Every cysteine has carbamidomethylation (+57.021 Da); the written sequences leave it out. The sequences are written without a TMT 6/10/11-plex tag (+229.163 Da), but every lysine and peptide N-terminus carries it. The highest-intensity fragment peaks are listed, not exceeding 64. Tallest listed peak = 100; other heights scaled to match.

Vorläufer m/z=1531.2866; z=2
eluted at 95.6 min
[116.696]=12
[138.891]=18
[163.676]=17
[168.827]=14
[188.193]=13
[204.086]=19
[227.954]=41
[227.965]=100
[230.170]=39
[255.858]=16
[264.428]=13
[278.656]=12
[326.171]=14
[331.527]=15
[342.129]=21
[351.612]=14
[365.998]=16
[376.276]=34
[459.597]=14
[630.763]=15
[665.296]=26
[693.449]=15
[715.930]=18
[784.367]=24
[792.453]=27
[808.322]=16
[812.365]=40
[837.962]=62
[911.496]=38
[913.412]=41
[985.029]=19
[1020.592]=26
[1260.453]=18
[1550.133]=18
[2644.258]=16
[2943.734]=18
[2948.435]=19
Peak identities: {"y1 +K": 376.276, "y4 +FGL": 693.449, "y7 +PET": 1020.592, "b4": 665.296, "b5 +F": 812.365, "b6 +T": 913.412, "a5": 784.367, "PVE internal": 326.171, "whole tag": 230.170}
Leading candidate: SGCMFTPIPVELTSYEPETFGLK, probability 90%
PTMs: only the fixed ones
Elemental formula: C134[13C]8H219N27[15N]2O41S2
Precursor error: -0.2 ppm
Explained intensity: 29%
Cleavages seen: 6 of 22
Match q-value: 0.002
Stretches of unproven order: S1-M4, P7-E16, P17-T19, F20-L22

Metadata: This sample is of Drosophila melanogaster origin. The sample: material: embryos; time: 18-24 h after egg laying; extract: anti-HA immunoprecipitation; mixed conditions: BRWD3-HA IP and Oregon-R control IP, 3 replicates each. Proteolysis was carried out with trypsin. Run on Orbitrap Fusion, fragmented with HCD.